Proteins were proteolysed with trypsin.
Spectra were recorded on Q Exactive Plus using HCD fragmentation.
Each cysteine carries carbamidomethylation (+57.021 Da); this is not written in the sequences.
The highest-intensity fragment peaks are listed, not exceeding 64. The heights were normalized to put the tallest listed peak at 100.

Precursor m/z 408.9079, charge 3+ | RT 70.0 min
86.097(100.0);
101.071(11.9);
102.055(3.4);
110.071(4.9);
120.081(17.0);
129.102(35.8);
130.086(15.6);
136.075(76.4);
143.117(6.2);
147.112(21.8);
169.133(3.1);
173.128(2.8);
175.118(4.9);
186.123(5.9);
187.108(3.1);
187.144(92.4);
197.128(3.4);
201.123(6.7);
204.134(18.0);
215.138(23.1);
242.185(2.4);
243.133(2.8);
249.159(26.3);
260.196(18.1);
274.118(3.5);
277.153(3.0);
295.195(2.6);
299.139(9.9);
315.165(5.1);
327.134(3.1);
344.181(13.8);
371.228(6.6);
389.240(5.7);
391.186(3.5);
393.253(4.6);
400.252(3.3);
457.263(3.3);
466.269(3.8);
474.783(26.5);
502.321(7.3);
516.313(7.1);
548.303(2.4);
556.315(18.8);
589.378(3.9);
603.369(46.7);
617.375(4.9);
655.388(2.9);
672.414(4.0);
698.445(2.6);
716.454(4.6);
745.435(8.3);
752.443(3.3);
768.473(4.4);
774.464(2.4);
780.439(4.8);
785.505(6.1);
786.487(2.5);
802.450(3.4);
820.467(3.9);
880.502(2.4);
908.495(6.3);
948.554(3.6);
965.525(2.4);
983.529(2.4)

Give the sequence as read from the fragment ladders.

Given a precursor m/z of 408.9079 and a charge of 3+, the neutral mass equals 1223.702 Da.

Here is the y series, read from the C-terminus and starting from water plus a proton (19.018):
y1 147.112: +128.094 = K
y2 204.134: +57.022 = G
y(n) 516.313: +312.179 = a gap (residues unknown)
y(n) 672.414: +156.101 = R
y(n) 785.505: +113.091 = L/I
y(n) 948.554: +163.049 = Y
Mass difference, last y ion to MH+: 276.16 = a gap that could be L/I + Y

Here is the b series, read from the N-terminus and starting from a proton (1.007):
b2 277.153: +276.146 = a gap that could be L/I + Y
b(n) 780.439: +503.286 = a gap (residues unknown)

Given the precursor mass, the b ion at 780.439 and the y ion at 516.313 break bonds that are 71.04 apart: A
Given the precursor mass, the b ion at 780.439 and the y ion at 204.134 break bonds that are 241.14 apart: a gap that could be L/I + Q

Sequence with mass gaps: <gap 276.146>YLRA<gap 241.14>GK. L is written for L/I.

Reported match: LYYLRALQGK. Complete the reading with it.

Gap 276.146 -> LY (276.147)
Gap 241.14 -> LQ (241.143)
Total: 1223.703 Da calculated, 1223.702 Da from the precursor.

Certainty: near certain, 99%
Assignments: y1 +K 147.112; y2 +G 204.134; y5 +ALQ 516.313; y6 +R 672.414; y7 +L 785.505; y7++ 393.253; y8 +Y 948.554; y8++ 474.783; y9++ +Y 556.315; b2 +LY 277.153; b6 780.439; y1-H2O 129.102; y1-NH3 130.086; y2-H2O 186.123; y2-NH3 187.108; y3-NH3 315.165; y6-NH3 655.388; y7-NH3 768.473; y8-NH3++ 466.269; a2 249.159; a6 752.443; internal YY-CO 299.139; internal YY 327.134; L/I immonium 86.097; Q immonium 101.071; Y immonium 136.075